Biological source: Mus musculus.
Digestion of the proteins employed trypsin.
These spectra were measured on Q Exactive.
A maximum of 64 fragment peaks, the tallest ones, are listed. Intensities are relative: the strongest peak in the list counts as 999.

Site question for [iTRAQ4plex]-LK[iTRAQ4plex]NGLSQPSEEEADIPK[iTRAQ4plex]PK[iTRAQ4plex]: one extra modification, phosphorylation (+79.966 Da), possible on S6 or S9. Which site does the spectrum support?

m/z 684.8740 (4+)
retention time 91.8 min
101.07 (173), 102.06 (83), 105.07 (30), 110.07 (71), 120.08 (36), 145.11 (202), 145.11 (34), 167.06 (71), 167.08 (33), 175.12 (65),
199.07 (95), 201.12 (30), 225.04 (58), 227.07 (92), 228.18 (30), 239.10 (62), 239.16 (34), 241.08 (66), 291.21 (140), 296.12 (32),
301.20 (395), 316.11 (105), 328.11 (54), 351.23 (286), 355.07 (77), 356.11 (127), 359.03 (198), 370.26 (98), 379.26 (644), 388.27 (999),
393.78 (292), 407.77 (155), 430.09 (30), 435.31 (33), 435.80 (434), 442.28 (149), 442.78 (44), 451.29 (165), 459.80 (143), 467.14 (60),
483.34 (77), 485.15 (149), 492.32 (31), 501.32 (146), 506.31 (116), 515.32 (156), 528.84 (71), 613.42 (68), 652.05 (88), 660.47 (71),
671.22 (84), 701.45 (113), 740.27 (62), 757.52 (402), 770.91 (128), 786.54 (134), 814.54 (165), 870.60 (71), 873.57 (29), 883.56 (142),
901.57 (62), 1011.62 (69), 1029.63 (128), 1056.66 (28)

With the modification on S9 there is a fit to b6++ at 451.29, b7++ at 515.32 and b7 at 1029.63; with it on S6 there is not. The modification is located at S9, i.e. [iTRAQ4plex]-LK[iTRAQ4plex]NGLSQPS[Phospho]EEEADIPK[iTRAQ4plex]PK[iTRAQ4plex].

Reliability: 98%
Fragment ions: 388.27 is y2; 379.26 is y4++; 435.80 is y5++; 757.52 is y4; 351.23 is b4++; 145.11 is tag ion; 101.07 is imm(Q); 451.29 is b6++; 814.54 is b5; 515.32 is b7++; 407.77 is b5++; 442.28 is b6-H2O++; 883.56 is b6-H2O; 291.21 is y1; 786.54 is a5; 1029.63 is b7; 506.31 is b7-H2O++; 701.45 is b4; 316.11 is internal EAD; 370.26 is y2-H2O; 102.06 is imm(E); 483.34 is internal IPK[iTRAQ4plex]; 528.84 is y7++; 870.60 is y5; 660.47 is y3; 1011.62 is b7-H2O; 901.57 is b6; 442.78 is b6-NH3++; 201.12 is internal LS; 873.57 is a6; 1056.66 is y7